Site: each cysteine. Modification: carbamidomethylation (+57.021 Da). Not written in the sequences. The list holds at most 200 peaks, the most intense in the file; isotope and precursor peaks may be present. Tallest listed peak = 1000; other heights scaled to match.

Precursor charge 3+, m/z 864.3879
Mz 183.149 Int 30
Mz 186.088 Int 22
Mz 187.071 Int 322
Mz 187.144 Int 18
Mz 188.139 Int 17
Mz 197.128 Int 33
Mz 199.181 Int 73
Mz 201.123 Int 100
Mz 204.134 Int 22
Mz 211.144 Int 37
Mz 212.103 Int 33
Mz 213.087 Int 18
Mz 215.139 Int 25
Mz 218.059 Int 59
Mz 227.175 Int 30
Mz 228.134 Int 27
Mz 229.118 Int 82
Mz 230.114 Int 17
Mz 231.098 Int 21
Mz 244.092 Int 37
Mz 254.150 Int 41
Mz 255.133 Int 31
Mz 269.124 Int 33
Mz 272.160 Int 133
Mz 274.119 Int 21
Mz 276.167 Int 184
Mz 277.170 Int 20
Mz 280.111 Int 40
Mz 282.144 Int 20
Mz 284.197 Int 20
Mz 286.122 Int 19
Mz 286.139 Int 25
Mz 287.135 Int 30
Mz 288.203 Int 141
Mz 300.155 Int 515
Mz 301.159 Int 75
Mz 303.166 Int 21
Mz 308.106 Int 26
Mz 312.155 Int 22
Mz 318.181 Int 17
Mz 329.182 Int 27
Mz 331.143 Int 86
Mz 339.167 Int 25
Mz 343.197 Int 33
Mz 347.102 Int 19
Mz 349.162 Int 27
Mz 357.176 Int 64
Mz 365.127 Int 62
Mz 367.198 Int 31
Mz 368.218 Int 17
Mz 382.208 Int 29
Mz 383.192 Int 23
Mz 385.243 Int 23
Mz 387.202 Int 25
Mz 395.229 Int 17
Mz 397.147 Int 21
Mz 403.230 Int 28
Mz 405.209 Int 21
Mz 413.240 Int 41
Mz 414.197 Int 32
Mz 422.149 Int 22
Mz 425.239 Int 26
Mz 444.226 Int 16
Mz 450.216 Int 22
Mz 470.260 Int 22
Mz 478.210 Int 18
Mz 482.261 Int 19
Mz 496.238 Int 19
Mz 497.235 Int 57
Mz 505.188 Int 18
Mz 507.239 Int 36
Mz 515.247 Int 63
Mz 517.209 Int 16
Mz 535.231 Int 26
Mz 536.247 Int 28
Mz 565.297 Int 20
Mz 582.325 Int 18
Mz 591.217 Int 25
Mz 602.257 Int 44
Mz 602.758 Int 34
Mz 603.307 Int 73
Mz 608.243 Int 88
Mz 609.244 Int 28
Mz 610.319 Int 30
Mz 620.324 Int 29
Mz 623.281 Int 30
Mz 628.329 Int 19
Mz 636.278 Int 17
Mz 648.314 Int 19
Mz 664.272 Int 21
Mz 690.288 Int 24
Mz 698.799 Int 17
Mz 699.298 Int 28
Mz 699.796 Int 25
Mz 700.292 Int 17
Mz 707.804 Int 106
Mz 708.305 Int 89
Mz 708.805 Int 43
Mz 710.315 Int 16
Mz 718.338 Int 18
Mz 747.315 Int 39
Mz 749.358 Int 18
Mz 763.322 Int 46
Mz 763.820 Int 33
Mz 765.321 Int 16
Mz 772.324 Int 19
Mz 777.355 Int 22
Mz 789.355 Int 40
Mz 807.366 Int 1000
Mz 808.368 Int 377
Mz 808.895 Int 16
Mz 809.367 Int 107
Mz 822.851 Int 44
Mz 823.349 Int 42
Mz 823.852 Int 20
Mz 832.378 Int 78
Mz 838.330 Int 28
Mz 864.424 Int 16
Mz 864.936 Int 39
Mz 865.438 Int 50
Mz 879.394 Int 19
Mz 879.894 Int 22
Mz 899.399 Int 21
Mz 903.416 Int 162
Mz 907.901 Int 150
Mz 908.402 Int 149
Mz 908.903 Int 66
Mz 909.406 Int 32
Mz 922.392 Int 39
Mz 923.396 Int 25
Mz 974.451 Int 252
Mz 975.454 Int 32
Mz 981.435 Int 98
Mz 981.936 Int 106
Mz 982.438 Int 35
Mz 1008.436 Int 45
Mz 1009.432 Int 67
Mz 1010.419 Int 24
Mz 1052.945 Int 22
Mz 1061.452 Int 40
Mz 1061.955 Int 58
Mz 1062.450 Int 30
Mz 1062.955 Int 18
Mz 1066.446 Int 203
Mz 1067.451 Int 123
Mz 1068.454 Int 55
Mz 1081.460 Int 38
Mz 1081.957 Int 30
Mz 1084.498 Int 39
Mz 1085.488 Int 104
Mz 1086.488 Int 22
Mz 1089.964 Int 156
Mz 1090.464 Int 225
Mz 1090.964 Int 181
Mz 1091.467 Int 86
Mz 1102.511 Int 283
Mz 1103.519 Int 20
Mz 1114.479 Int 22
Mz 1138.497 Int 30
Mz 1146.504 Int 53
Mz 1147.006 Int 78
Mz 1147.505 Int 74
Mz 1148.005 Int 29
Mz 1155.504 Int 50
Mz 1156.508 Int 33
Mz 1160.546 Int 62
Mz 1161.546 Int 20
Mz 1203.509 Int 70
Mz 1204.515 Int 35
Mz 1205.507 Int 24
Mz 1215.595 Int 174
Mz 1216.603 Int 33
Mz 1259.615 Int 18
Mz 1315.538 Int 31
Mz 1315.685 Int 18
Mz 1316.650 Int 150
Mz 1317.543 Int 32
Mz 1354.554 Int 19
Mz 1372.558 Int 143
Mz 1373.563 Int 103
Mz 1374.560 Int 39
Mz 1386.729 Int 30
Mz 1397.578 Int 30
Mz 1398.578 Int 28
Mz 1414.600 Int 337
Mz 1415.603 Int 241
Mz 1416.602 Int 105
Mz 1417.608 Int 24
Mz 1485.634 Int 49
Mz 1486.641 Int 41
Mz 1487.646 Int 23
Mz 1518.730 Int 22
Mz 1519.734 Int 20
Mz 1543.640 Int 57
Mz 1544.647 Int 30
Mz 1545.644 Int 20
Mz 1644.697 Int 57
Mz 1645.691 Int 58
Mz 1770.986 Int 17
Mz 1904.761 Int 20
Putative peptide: GEILGCFGLTEPNHGSDPSSMETR
ID confidence: very high, 99%
Elemental formula: C107H167N31O40S2; Intensity explained: 65%; Cleavages seen: 21 of 23; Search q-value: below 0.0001; Protein match: Glutaryl-CoA dehydrogenase, mitochondrial (LOC127355965, A0A8C4NQ09); Protein positions: 173-196; Residues whose order the peaks leave open: G1-E2, T23-R24
Interpreted peaks: 187.071 -> b2 | 187.144 -> internal-LT-CO | 197.128 -> internal-LT-H2O | 199.181 -> internal-IL-CO | 212.103 -> internal-PN | 213.087 -> internal-DP | 215.139 -> internal-LT | 218.059 -> internal-GC | 227.175 -> internal-IL | 231.098 -> internal-TE | 272.160 -> a3 | 276.167 -> y2 | 277.170 -> y2 iso1 | 280.111 -> internal-CF-CO | 282.144 -> b3-H2O | 284.197 -> internal-ILG | 300.155 -> b3 | 301.159 -> b3 iso1 | 308.106 -> internal-CF | 318.181 -> internal-FGL | 331.143 -> internal-LGC | 349.162 -> internal-PNH | 365.127 -> internal-GCF | 385.243 -> a4 | 387.202 -> y3-H2O | 395.229 -> b4-H2O | 397.147 -> internal-HGSD | 405.209 -> y3 | 413.240 -> b4 | 422.149 -> internal-GCFG | 444.226 -> internal-ILGC | 470.260 -> b5 | 478.210 -> internal-LGCF | 536.247 -> y4 | 602.257 -> y11^2+ | 602.758 -> y11^2+ iso1 | 608.243 -> internal-PNHGSD | 609.244 -> internal-PNHGSD iso1 | 623.281 -> y5 | 698.799 -> y13-H2O^2+ | 699.298 -> y13-H2O^2+ iso1 | 699.796 -> y13-H2O^2+ iso2 | 700.292 -> y13-H2O^2+ iso3 | 707.804 -> y13^2+ | 708.305 -> y13^2+ iso1 | 708.805 -> y13^2+ iso2 | 710.315 -> y6 | 763.322 -> y14-H2O^2+ | 763.820 -> y14-H2O^2+ iso1 | 772.324 -> y14^2+ | 777.355 -> b7 | 789.355 -> y7-H2O | 807.366 -> y7 | 808.368 -> y7 iso1 | 809.367 -> y7 iso2 | 822.851 -> y15^2+ | 823.349 -> y15^2+ iso1 | 823.852 -> y15^2+ iso2 | 879.394 -> y16^2+ | 879.894 -> y16^2+ iso1 | 907.901 -> y17^2+ | 908.402 -> y17^2+ iso1 | 908.903 -> y17^2+ iso2 | 909.406 -> y17^2+ iso3 | 922.392 -> y8 | 923.396 -> y8 iso1 | 981.435 -> y18^2+ | 981.936 -> y18^2+ iso1 | 982.438 -> y18^2+ iso2 | 1009.432 -> y9 | 1052.945 -> y19-NH3^2+ | 1061.452 -> y19^2+ | 1061.955 -> y19^2+ iso1 | 1062.450 -> y19^2+ iso2 | 1062.955 -> y19^2+ iso3 | 1066.446 -> y10 | 1067.451 -> y10 iso1 | 1068.454 -> y10 iso2 | 1089.964 -> y20^2+ | 1090.464 -> y20^2+ iso1 | 1090.964 -> y20^2+ iso2 | 1091.467 -> y20^2+ iso3 | 1146.504 -> y21^2+ | 1147.006 -> y21^2+ iso1 | 1147.505 -> y21^2+ iso2 | 1148.005 -> y21^2+ iso3 | 1203.509 -> y11 | 1204.515 -> y11 iso1 | 1317.543 -> y12 | 1397.578 -> y13-NH3 | 1398.578 -> y13-NH3 iso1 | 1414.600 -> y13 | 1415.603 -> y13 iso1 | 1416.602 -> y13 iso2 | 1417.608 -> y13 iso3 | 1543.640 -> y14 | 1544.647 -> y14 iso1 | 1545.644 -> y14 iso2 | 1644.697 -> y15 | 1645.691 -> y15 iso1

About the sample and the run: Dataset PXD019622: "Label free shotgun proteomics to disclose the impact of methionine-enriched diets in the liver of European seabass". The sample was prepared from Dicentrarchus labrax. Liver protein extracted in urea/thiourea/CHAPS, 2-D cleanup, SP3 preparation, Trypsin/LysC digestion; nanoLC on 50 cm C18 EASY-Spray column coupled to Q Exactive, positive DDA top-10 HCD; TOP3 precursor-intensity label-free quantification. Experimental condition: material: liver; time: 85 days of feeding. Protein digestion was performed with trypsin. MS instrument: Q Exactive.